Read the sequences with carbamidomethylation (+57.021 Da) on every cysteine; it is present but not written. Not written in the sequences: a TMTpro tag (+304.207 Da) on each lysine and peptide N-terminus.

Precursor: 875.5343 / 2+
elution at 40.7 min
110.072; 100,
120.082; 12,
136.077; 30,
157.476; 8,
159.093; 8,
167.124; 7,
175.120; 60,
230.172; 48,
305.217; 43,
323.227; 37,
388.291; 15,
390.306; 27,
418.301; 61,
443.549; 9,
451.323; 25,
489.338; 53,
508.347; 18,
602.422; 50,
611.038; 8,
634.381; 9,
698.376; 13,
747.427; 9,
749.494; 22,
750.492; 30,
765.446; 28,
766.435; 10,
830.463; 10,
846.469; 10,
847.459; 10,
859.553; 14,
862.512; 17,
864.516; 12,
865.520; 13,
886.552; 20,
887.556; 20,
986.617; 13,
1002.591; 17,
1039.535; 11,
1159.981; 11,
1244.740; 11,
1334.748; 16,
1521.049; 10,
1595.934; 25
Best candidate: LALFHVEQGK, 99%
PTMs: only the fixed ones
Formula: C69[13C]14H134N16[15N]4O20
Monoisotopic mass: 1749.0434 Da
Bond coverage: 8 of 9
Protein match: Isoaspartyl peptidase/L-asparaginase (Asrgl1, Q8C0M9)
Location: 250-259
Species: Mus musculus
Measured neutral mass: 1749.054 Da
Order not fixed by the main ion series: E7-Q8
Ions assigned:
m/z 451.32: y1
m/z 508.35: y2
m/z 765.45: y4
m/z 864.52: y5
m/z 418.30: b1
m/z 489.34: b2
m/z 602.42: b3
m/z 749.49: b4
m/z 886.55: b5
m/z 390.31: a1
m/z 110.07: imm(H)
m/z 120.08: imm(F)
m/z 305.22: intact tag
m/z 865.52: y5 isotope
m/z 887.56: b5 isotope

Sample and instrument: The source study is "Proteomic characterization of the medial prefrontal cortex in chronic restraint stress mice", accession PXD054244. This sample is of Mus musculus origin. Sample conditions: material: medial prefrontal cortex. The digesting enzyme was trypsin. Acquisition was done on Orbitrap Fusion Lumos.